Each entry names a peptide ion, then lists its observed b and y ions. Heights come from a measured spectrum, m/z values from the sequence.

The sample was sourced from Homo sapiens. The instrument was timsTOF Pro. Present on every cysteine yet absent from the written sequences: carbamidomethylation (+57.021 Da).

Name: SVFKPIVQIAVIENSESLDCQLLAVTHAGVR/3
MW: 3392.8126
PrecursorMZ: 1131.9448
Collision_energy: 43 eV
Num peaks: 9
187.108 156 b_2
334.176 687 b_3
462.271 156 b_4
539.305 172 y_5
771.476 921 b_7
810.458 749 y_8
1036.626 578 y_10
1050.013 999 y_19++
1182.724 390 b_11

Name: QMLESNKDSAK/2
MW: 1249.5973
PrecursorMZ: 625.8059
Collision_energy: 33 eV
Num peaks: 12
260.106 999 b_2
305.182 833 y_3
373.190 766 b_3
420.209 849 y_4
502.233 699 b_4
548.304 699 y_5
662.347 383 y_6
703.308 366 b_6
749.379 966 y_7
878.421 500 y_8
991.505 383 y_9
1122.546 183 y_10

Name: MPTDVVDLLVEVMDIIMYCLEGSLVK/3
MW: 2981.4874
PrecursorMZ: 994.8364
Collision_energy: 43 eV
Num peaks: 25
246.181 331 y_2
445.175 351 b_4
446.297 470 y_4
453.242 820 y_8++
503.319 377 y_5
534.773 522 y_9++
544.244 172 b_5
600.294 232 y_10++
632.361 622 y_6
643.312 384 b_6
656.836 999 y_11++
713.378 265 y_12++
745.445 66 y_7
758.339 278 b_7
836.411 311 y_14++
871.423 251 b_8
905.476 318 y_8
984.507 139 b_9
1068.539 331 y_9
1083.575 165 b_10
1199.580 430 y_10
1212.618 66 b_11
1311.687 304 b_12
1312.664 172 y_11
1425.748 73 y_12

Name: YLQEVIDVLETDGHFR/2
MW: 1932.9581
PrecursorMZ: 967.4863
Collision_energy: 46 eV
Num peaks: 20
277.155 204 b_2
322.187 416 y_2
405.213 925 b_3
459.246 333 y_3
516.268 370 y_4
534.256 777 b_4
631.295 574 y_5
633.324 999 b_5
732.342 629 y_6
746.408 389 b_6
861.385 934 y_7
861.435 250 b_7
960.504 407 b_8
974.469 990 y_8
1073.537 500 y_9
1073.588 222 b_9
1188.564 426 y_10
1301.648 389 y_11
1303.678 222 b_11
1400.717 240 y_12

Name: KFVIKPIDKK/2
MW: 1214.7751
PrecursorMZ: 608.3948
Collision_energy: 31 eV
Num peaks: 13
275.208 734 y_2
276.171 999 b_2
375.239 313 b_3
390.235 518 y_3
488.323 614 b_4
600.372 144 y_5
616.418 156 b_5
728.466 277 y_6
826.555 144 b_7
841.551 614 y_7
940.619 325 y_8
941.582 289 b_8
1087.687 493 y_9

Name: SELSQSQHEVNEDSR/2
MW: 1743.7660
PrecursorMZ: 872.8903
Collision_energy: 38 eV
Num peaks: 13
262.151 594 y_2
417.198 579 b_4
506.221 999 y_4
620.263 927 y_5
632.289 333 b_6
719.332 145 y_6
760.347 434 b_7
848.374 304 y_7
897.406 405 b_8
985.433 753 y_8
1113.492 739 y_9
1125.517 492 b_10
1570.662 145 b_14

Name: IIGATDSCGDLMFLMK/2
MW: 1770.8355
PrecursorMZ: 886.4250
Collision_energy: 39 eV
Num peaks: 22
227.175 301 b_2
278.153 621 y_2
284.197 999 b_3
355.234 204 b_4
391.237 437 y_3
456.282 766 b_5
538.306 699 y_4
571.309 621 b_6
658.341 553 b_7
669.346 116 y_5
782.430 242 y_6
818.371 97 b_8
897.457 572 y_7
954.479 252 y_8
1103.504 213 b_11
1114.509 446 y_9
1201.541 349 y_10
1234.544 97 b_12
1316.568 107 y_11
1381.613 456 b_13
1417.616 388 y_12
1545.675 262 y_14

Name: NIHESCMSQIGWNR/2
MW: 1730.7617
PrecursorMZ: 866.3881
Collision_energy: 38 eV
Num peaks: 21
228.134 84 b_2
289.162 245 y_2
365.193 999 b_3
475.241 152 y_3
494.236 253 b_4
532.263 738 y_4
581.268 273 b_5
645.347 297 y_5
741.298 144 b_6
773.405 233 y_6
860.437 305 y_7
872.339 148 b_7
959.371 233 b_8
991.478 261 y_8
1087.430 237 b_9
1151.508 325 y_9
1200.514 229 b_10
1238.541 245 y_10
1257.535 44 b_11
1367.583 237 y_11
1504.642 96 y_12

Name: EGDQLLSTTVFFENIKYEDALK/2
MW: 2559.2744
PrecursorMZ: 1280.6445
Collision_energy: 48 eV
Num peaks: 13
331.234 637 y_3
543.241 172 b_5
575.304 999 y_5
656.325 172 b_6
738.367 172 y_6
866.462 500 y_7
945.452 172 b_9
1044.521 758 b_10
1093.589 224 y_9
1191.589 448 b_11
1222.631 396 y_10
1369.700 655 y_11
1516.768 344 y_12

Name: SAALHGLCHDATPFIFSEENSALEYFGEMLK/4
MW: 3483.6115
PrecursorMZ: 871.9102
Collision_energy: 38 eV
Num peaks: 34
260.197 287 y_2
343.198 191 b_4
391.237 73 y_3
480.257 228 b_5
520.280 404 y_4
531.743 470 b_10++
537.278 257 b_6
567.261 353 b_11++
577.301 478 y_5
617.785 404 b_12++
650.362 250 b_7
724.370 198 y_6
739.846 999 b_14++
796.388 558 b_15++
869.922 419 b_16++
873.898 323 y_15++
887.433 676 y_7
913.438 250 b_17++
977.959 375 b_18++
1016.476 191 y_8
1042.481 521 b_19++
1062.479 404 b_10
1077.509 573 y_18++
1099.502 242 b_20++
1129.560 220 y_9
1133.516 184 b_11
1143.018 404 b_21++
1176.559 88 y_20++
1178.537 389 b_22++
1200.597 323 y_10
1234.563 176 b_12
1235.079 198 b_23++
1299.600 169 b_24++
1401.672 81 y_12

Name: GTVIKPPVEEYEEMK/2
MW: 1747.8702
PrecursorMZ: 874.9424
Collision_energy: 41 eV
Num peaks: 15
258.145 781 b_3
278.153 253 y_2
371.229 976 b_4
407.196 609 y_3
499.324 999 b_5
536.238 413 y_4
596.377 586 b_6
699.302 149 y_5
828.344 528 y_6
1050.583 241 b_10
1056.455 138 y_8
1153.508 643 y_9
1213.646 379 b_11
1250.561 792 y_10
1378.656 287 y_11